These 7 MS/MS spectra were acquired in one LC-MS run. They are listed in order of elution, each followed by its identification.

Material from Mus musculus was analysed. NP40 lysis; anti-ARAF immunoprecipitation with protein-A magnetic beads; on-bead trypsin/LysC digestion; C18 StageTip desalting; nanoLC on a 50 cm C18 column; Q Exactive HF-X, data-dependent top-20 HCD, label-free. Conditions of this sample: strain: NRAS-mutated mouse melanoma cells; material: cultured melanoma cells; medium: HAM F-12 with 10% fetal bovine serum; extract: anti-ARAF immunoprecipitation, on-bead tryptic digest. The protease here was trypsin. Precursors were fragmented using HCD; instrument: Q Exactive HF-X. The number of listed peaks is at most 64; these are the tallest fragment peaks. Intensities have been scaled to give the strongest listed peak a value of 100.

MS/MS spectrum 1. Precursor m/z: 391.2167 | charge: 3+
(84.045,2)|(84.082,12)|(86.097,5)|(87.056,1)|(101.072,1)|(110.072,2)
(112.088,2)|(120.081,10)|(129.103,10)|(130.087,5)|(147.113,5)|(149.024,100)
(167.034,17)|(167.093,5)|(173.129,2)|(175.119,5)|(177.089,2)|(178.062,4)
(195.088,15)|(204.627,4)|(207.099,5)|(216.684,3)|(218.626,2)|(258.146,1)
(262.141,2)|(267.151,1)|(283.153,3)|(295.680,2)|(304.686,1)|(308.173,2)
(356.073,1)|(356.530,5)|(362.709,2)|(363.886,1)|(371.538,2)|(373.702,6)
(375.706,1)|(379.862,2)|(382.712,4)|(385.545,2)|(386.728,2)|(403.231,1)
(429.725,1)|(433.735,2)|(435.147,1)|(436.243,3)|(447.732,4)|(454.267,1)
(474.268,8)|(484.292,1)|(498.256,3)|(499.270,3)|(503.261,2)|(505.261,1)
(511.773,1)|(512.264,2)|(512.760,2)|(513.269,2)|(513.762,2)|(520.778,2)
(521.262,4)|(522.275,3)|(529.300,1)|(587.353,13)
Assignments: {"147.113": "y1 +K", "386.728": "y6^2+", "529.300": "y8^2+ +ER", "375.706": "b6^2+", "513.269": "b8^2+ +FQ", "129.103": "y1-18", "130.087": "y1-17", "258.146": "y2-17", "87.056": "a1", "385.545": "precursor-17^3+", "84.045": "immonium E-18", "84.082": "immonium K-17", "101.072": "immonium Q", "112.088": "immonium R-17", "120.081": "immonium F"}
Likeliest peptide: NERPPRFQK (very likely, 90%)

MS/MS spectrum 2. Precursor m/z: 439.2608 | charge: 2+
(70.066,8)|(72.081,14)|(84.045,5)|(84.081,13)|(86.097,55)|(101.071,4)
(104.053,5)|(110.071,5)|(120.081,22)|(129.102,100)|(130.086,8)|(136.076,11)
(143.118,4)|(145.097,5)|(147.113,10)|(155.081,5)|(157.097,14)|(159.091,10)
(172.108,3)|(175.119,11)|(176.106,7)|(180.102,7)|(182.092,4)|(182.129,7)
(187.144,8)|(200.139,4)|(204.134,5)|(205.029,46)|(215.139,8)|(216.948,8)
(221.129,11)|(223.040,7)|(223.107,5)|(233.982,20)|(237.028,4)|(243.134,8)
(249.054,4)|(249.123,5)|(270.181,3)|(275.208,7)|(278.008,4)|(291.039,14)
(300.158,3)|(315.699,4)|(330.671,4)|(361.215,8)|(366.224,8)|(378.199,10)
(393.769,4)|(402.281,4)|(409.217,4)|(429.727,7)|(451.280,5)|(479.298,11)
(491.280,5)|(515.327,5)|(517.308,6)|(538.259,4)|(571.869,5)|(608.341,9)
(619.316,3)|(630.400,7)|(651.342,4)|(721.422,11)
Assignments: {"147.113": "y1 +K", "275.208": "y2 +K", "479.298": "y4 +GF", "608.341": "y5 +E", "721.422": "y6 +L", "361.215": "y6^2+", "157.097": "b2 +GV", "270.181": "b3 +L", "130.086": "y1-17", "129.102": "a2", "215.139": "internal LE-28", "243.134": "internal LE", "300.158": "internal LEG", "72.081": "immonium V", "84.045": "immonium E-18", "84.081": "immonium K-17", "86.097": "immonium L/I", "120.081": "immonium F"}
Likeliest peptide: GVLEGFKK (very likely, 95%)

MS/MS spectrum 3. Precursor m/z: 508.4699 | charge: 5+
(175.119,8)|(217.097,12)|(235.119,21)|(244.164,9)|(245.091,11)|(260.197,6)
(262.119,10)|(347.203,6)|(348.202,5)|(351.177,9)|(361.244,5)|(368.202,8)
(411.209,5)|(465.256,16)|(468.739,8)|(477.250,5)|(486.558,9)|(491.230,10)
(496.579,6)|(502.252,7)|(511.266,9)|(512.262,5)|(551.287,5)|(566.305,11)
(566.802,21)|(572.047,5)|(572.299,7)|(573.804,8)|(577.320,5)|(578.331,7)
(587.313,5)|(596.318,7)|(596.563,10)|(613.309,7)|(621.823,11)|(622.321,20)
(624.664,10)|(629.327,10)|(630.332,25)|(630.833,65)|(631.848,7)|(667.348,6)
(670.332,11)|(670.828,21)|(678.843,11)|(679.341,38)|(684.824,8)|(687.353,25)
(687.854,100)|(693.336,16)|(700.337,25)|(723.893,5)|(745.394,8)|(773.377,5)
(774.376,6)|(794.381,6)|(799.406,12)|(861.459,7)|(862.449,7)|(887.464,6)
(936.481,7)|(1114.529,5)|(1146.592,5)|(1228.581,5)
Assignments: {"175.119": "y1 +R", "512.262": "y4 +EAH", "613.309": "y5 +T", "700.337": "y6 +S", "799.406": "y7 +V", "936.481": "y8 +H", "468.739": "y8^2+", "1146.592": "y10 +PL", "573.804": "y10^2+", "624.664": "y17^3+", "477.250": "y21^5+", "667.348": "b6", "745.394": "b14^2+", "629.327": "y11-17^2+", "687.854": "b13-18^2+", "861.459": "b16-18^2+", "348.202": "internal PHL", "511.266": "internal PHLY"}
Likeliest peptide: GVPHLYPEGVSKQPLHVSTEAHR (very likely, 90%)

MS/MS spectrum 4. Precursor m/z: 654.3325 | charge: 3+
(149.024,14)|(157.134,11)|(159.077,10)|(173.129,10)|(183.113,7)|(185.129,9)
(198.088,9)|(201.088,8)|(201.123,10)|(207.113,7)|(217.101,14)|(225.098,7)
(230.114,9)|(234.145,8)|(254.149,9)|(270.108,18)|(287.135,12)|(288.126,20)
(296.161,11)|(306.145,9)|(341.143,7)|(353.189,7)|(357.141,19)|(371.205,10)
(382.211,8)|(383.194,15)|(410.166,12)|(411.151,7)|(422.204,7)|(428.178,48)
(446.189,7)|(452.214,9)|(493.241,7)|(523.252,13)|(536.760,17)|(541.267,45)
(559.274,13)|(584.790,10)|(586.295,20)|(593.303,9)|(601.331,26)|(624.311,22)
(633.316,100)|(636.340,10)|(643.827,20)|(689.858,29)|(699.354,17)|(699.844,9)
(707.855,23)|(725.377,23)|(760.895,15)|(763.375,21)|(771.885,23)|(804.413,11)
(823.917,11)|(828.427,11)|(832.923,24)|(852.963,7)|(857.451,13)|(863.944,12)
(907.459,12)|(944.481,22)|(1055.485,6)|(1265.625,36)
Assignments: {"536.760": "y9^2+", "593.303": "y10^2+ +L", "643.827": "y11^2+ +T", "707.855": "y12^2+ +Q", "771.885": "y13^2+ +Q", "828.427": "y14^2+ +L", "863.944": "y15^2+ +A", "907.459": "y16^2+ +S", "306.145": "b3 +FSA", "1055.485": "y9-17", "584.790": "y10-17^2+", "763.375": "y13-17^2+", "207.113": "a2"}
Likeliest peptide: FSALQQTLPAENTDNRR (near certain, 99%)

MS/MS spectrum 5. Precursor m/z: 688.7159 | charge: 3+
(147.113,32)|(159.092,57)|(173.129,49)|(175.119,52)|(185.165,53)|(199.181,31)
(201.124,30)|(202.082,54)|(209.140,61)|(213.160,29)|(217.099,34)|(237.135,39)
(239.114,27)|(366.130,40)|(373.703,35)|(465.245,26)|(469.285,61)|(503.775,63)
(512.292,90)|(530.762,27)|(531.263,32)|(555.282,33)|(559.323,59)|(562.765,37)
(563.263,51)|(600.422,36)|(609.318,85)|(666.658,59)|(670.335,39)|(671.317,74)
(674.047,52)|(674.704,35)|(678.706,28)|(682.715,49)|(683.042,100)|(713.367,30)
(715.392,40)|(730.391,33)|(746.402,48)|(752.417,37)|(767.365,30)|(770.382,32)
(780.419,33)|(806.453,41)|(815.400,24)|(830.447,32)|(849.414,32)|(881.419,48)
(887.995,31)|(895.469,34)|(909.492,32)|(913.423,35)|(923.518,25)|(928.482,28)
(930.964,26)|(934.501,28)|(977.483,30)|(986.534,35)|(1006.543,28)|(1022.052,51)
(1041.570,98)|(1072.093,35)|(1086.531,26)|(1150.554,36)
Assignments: {"175.119": "y1 +R", "730.391": "y7", "512.292": "y10^2+ +PPV", "202.082": "b2 +SN", "815.400": "b8", "928.482": "b9 +L", "1041.570": "b10 +L", "713.367": "y7-17", "909.492": "y9-17", "1006.543": "y10-17", "503.775": "y10-17^2+", "752.417": "y14-17^2+", "923.518": "y18-17^2+", "682.715": "precursor-18^3+", "683.042": "precursor-17^3+"}
Likeliest peptide: SNAGTLDRLLPPVGTGRSPR (very likely, 90%)

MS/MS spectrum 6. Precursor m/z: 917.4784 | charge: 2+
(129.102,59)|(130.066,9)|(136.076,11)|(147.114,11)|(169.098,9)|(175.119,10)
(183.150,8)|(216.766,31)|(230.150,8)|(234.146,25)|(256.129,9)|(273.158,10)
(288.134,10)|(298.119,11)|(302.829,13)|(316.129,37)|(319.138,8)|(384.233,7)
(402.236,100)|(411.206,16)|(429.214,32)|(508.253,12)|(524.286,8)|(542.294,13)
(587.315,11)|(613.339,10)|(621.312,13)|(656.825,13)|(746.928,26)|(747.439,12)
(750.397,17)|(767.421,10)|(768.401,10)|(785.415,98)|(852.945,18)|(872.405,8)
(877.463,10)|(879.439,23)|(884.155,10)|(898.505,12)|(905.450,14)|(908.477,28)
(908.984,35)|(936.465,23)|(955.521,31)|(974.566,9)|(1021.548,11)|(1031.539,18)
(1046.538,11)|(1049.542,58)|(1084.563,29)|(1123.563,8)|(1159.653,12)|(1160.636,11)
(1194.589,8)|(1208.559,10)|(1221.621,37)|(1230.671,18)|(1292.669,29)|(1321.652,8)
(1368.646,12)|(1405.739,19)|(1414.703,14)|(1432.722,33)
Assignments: {"147.114": "y1 +K", "234.146": "y2 +S", "402.236": "y4 +PA", "587.315": "y6 +GQ", "785.415": "y8 +PT", "898.505": "y9 +I", "955.521": "y10 +G", "1084.563": "y11 +E", "1221.621": "y12 +H", "1292.669": "y13 +A", "1405.739": "y14 +L", "852.945": "y16^2+ +WL", "316.129": "b2 +EW", "429.214": "b3 +L", "542.294": "b4 +L", "613.339": "b5 +A", "750.397": "b6 +H", "879.439": "b7 +E", "936.465": "b8 +G", "1049.542": "b9 +I", "1432.722": "b13", "129.102": "y1-18", "768.401": "y8-17", "298.119": "b2-18", "411.206": "b3-18", "524.286": "b4-18", "1031.539": "b9-18", "1414.703": "b13-18", "288.134": "a2", "1021.548": "a9", "908.477": "precursor-18^2+", "169.098": "internal PA", "256.129": "internal PTG", "908.984": "precursor-18^2+ isotope"}
Likeliest peptide: EWLLAHEGIPTGQPASK (near certain, 99%)

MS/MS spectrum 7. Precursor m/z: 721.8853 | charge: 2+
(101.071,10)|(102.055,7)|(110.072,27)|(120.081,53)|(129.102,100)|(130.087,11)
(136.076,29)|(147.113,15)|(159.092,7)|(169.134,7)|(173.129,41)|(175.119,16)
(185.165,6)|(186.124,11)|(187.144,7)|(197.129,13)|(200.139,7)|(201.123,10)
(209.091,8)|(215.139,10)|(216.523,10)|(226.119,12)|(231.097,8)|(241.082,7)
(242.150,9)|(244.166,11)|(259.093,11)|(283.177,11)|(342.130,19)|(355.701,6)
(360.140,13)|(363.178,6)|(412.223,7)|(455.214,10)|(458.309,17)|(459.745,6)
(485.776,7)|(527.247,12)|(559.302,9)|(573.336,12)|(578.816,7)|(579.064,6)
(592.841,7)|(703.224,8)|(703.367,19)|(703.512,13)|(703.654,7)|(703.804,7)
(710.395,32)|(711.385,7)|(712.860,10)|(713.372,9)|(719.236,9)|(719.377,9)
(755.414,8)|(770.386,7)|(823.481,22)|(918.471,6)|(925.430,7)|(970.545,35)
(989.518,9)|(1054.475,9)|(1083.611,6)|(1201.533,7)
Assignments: {"175.119": "y1 +R", "458.309": "y4 +GLI", "573.336": "y5 +D", "710.395": "y6 +H", "355.701": "y6^2+", "823.481": "y7 +L", "970.545": "y8 +F", "485.776": "y8^2+", "592.841": "y10^2+ +TI", "259.093": "b2 +EE", "360.140": "b3 +T", "241.082": "b2-18", "342.130": "b3-18", "455.214": "b4-18", "102.055": "a1", "231.097": "a2", "713.372": "precursor-17^2+", "110.072": "immonium H", "120.081": "immonium F"}
Likeliest peptide: EETIFLHDGLIR (near certain, 99%)